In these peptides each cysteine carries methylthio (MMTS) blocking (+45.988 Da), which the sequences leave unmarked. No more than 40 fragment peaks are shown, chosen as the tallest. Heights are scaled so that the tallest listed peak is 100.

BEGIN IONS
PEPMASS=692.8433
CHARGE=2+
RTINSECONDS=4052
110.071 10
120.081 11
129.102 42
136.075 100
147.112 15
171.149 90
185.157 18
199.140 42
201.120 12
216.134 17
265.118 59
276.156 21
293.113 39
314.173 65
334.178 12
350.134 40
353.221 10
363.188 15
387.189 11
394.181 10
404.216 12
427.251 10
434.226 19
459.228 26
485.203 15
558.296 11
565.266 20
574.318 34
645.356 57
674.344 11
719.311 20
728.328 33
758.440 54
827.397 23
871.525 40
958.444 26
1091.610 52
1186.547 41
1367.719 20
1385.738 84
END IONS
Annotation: imm. Y = 136.075; a2 = 171.149; y2 = 276.156; b3 = 314.173; y3 = 363.188; int. MVY = 394.181; b4 = 427.251; y4 = 434.226; int. VDLM = 459.228; b5 = 558.296; y5 = 565.266; y6 = 728.328; y7 = 827.397; y8 = 958.444; y10 = 1186.547
Assignment: VVDLMVYMASKE [99%]
Modifications: none
Error: -4.2 ppm
Cleavages seen: 9 of 11
Measured neutral mass: 1383.672 Da
Order taken from the database: K11-E12
Apparently also in the isolation window: YEGYLLAGLQEK, charge 2, m/z 692.36; its peaks: y1 = 147.112; b2 = 293.113; b3 = 350.134; y3 = 404.216; y5 = 574.318; y6 = 645.356; y7 = 758.440; y8 = 871.525; y10 = 1091.610

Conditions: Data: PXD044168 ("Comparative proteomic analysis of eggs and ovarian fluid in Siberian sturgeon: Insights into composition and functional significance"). Sampled organism(s): Acipenser baerii. Enzyme: trypsin. MS instrument: Orbitrap Exploris 480.